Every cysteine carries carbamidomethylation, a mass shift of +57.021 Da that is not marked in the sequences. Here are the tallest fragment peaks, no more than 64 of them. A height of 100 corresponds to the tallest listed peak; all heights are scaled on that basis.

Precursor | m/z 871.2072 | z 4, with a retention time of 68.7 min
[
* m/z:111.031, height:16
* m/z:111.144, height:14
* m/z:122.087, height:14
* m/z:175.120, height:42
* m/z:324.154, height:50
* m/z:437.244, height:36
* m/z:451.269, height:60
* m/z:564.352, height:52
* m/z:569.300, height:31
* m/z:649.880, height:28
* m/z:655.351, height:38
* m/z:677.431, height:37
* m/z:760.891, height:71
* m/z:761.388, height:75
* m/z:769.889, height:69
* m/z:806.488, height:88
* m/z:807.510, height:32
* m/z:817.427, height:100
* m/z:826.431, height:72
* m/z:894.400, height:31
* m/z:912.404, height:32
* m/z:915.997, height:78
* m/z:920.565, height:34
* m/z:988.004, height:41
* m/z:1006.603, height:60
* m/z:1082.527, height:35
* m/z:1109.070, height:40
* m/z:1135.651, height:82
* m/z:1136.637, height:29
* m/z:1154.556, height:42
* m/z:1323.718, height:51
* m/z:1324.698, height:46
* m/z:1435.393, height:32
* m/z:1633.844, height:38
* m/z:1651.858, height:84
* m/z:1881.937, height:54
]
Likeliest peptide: LKHLDCNSNLLETIPPELAGMESLELLYLR
Confidence: strong
Other contenders: none in contention
Formula: C154H253N39O48S2; Theoretical neutral mass: 3480.7997 Da; Precursor error: +0.0 ppm; Intensity explained: 67%; Protein's organism: Homo sapiens; Measured neutral mass: 3480.800 Da
What each peak is:
[
* m/z:111.031, height:16, ann:n/a
* m/z:111.144, height:14, ann:n/a
* m/z:122.087, height:14, ann:n/a
* m/z:175.120, height:42, ann:y1
* m/z:324.154, height:50, ann:n/a
* m/z:437.244, height:36, ann:int(IPPE)
* m/z:451.269, height:60, ann:y3
* m/z:564.352, height:52, ann:y4
* m/z:569.300, height:31, ann:n/a
* m/z:649.880, height:28, ann:n/a
* m/z:655.351, height:38, ann:n/a
* m/z:677.431, height:37, ann:y5
* m/z:760.891, height:71, ann:b13-H2O^2
* m/z:761.388, height:75, ann:b13-NH3^2
* m/z:769.889, height:69, ann:b13^2
* m/z:806.488, height:88, ann:y6
* m/z:807.510, height:32, ann:n/a
* m/z:817.427, height:100, ann:b14-H2O^2
* m/z:826.431, height:72, ann:b14^2
* m/z:894.400, height:31, ann:n/a
* m/z:912.404, height:32, ann:n/a
* m/z:915.997, height:78, ann:y16^2
* m/z:920.565, height:34, ann:n/a
* m/z:988.004, height:41, ann:b17^2
* m/z:1006.603, height:60, ann:y8
* m/z:1082.527, height:35, ann:b9
* m/z:1109.070, height:40, ann:n/a
* m/z:1135.651, height:82, ann:y9
* m/z:1136.637, height:29, ann:n/a
* m/z:1154.556, height:42, ann:n/a
* m/z:1323.718, height:51, ann:y11
* m/z:1324.698, height:46, ann:n/a
* m/z:1435.393, height:32, ann:n/a
* m/z:1633.844, height:38, ann:b14-H2O
* m/z:1651.858, height:84, ann:b14
* m/z:1881.937, height:54, ann:n/a
]

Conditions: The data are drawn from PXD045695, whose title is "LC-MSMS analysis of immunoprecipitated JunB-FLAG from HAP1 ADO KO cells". Species: Homo sapiens. Proteolysis was carried out with trypsin. Run on Orbitrap Eclipse, fragmented with HCD.